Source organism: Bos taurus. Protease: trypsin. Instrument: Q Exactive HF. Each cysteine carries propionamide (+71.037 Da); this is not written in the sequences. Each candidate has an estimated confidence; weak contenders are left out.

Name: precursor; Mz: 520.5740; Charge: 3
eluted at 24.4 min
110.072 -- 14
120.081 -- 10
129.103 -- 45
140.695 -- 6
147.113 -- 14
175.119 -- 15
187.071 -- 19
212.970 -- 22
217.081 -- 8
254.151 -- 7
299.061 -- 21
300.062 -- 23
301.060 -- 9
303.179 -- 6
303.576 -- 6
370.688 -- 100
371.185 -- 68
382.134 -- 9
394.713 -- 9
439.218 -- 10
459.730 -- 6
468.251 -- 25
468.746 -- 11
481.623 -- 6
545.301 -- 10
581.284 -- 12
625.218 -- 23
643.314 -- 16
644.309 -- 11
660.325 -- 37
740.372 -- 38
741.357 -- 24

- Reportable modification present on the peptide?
  Modifications to report: none.

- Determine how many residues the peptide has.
  12 residues.

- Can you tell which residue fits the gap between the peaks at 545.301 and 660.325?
  Gap 115.024: aspartate (D), residue mass 115.027.

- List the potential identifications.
  DEHQDFKDEQLR (prob. 0.99)

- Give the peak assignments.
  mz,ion
175.119,y1
545.301,y4
660.325,y5
394.713,y6^2+
468.251,y7^2+
439.218,y10^3+
382.134,b3
625.218,b5
643.314,y5-NH3
459.730,y7-NH3^2+
581.284,y9-NH3^2+
217.081,a2
110.072,immonium H
120.081,immonium F